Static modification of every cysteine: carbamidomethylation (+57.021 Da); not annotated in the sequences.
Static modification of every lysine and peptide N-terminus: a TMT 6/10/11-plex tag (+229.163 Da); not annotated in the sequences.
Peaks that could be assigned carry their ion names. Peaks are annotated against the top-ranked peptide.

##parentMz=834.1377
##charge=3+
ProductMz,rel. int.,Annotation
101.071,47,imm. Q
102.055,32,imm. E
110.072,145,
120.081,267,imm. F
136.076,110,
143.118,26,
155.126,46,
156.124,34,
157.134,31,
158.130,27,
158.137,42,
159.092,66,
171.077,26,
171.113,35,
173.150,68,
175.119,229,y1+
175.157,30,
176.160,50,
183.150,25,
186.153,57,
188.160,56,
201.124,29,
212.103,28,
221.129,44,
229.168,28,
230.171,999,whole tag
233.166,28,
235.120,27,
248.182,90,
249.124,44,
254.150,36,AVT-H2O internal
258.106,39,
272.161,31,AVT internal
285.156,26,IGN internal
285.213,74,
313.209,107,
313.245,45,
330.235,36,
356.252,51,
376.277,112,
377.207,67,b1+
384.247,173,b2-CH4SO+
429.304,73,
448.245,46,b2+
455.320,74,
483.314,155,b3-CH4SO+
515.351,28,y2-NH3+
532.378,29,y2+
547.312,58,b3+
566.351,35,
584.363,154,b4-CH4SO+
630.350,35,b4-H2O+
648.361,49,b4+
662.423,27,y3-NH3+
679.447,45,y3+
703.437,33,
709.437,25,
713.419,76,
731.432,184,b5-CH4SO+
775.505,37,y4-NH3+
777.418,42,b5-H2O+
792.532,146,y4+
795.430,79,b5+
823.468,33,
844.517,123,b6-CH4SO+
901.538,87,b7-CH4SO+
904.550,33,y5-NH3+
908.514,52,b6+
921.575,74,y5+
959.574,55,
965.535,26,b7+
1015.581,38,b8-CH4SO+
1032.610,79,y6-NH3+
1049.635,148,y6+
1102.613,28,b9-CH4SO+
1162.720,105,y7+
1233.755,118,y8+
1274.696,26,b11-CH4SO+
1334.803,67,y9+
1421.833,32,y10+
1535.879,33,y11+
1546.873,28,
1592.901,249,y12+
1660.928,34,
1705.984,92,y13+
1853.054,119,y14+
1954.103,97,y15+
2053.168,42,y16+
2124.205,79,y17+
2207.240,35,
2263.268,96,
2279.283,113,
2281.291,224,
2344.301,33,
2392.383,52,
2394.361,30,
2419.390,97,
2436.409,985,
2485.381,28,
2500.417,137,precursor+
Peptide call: M(ox)AVTFIGNSTAIQELFKR
ID confidence: near certain, 99%
PTMs: oxidation on M1; Calculated monoisotopic mass: 2499.3925 Da; From protein: Tubulin beta chain (TUBB, P07437); Protein's organism: Homo sapiens; Order not shown by the fragments: none

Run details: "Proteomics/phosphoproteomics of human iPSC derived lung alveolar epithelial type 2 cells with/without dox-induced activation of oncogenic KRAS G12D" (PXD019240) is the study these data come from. The sample derives from Homo sapiens. Experimental condition: strain: iPSC line with NKX2-1 GFP and SFTPC tdTomato reporters; material: iPSC-derived alveolar epithelial type 2 cells; genotype: doxycycline-inducible KRAS G12D in AAVS1; extract: whole proteome; tmt mix: doxycycline vs vehicle. The protease used was trypsin. Mass spectrometer: Q Exactive HF-X. Fragments with a clear isotope pattern were recalculated as singly charged ions.